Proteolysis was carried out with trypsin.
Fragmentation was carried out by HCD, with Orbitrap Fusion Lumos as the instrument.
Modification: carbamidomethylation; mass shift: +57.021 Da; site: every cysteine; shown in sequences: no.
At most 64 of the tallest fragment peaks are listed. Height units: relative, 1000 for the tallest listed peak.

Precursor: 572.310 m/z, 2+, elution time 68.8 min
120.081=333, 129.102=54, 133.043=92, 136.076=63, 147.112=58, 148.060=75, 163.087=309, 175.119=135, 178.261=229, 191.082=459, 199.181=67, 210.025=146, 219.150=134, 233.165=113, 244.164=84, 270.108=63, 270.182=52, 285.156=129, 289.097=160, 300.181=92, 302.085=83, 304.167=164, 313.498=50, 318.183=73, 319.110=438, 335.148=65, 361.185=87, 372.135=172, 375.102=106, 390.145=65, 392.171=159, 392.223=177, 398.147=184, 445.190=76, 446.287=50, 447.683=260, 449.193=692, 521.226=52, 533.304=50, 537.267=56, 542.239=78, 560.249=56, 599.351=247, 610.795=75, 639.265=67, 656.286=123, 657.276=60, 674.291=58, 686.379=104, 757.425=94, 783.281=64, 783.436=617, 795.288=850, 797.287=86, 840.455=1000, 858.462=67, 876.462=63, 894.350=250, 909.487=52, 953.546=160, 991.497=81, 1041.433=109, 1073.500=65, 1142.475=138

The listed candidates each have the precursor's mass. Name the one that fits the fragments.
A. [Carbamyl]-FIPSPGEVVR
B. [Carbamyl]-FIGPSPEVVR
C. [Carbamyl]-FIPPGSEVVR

B, namely [Carbamyl]-FIGPSPEVVR.

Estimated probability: 90%
Peaks accounted for: 120.081 -> imm(F), 163.087 -> a1, 175.119 -> y1, 191.082 -> b1, 300.181 -> y5^2, 304.167 -> b2, 361.185 -> b3, 392.223 -> y7^2, 599.351 -> y5, 686.379 -> y6, 783.436 -> y7, 840.455 -> y8, 953.546 -> y9